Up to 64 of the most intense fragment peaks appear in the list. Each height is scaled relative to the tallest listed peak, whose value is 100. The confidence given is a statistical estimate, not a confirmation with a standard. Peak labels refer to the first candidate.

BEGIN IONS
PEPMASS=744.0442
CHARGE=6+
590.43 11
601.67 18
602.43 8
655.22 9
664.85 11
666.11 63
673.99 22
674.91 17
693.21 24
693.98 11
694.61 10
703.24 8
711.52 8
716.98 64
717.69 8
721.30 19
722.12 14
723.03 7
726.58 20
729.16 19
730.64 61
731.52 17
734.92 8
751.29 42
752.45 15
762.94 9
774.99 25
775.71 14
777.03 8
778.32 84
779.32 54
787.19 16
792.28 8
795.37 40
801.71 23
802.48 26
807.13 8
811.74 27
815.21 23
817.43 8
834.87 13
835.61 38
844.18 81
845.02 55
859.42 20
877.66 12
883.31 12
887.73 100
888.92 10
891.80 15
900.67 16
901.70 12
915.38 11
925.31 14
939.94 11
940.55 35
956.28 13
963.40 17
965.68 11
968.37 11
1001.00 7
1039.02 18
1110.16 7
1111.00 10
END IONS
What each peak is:
  590.43 y5
  703.24 y6
  802.48 y7
  730.64 y12^2+
  844.18 y14^2+
  795.37 y21^3+
  716.98 b19^3+
  1110.16 b20^2+
  778.32 b21^3+
  887.73 b24^3+
  1001.00 b27^3+
Sequence: HEAFESDLAAHQDRVEQIAAIAQELNLLEYHDVLTVNTR
Est. probability: 90%
Monoisotopic mass: 4458.2204 Da | Explained intensity: 34% | Cleavages seen: 10 of 38 | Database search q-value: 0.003 | Source protein: Alpha-actinin, sarcomeric (CGI_10003110, K1RH58) | Residues: 426-464 | Species: Magallana gigas | Neutral mass: 4458.222 Da | Order taken from the database: H1-I18, A22-E24, N26-L27, L28-D32, T35-R39

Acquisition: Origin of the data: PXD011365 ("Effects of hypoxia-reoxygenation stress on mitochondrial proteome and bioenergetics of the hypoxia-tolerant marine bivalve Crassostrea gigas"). This one is from Magallana gigas. Recorded for this sample: material: gill mitochondria; extract: phosphoprotein-enriched mitochondrial proteins. Protease: trypsin. Fragments were measured at unit resolution, so match them within 0.5 m/z.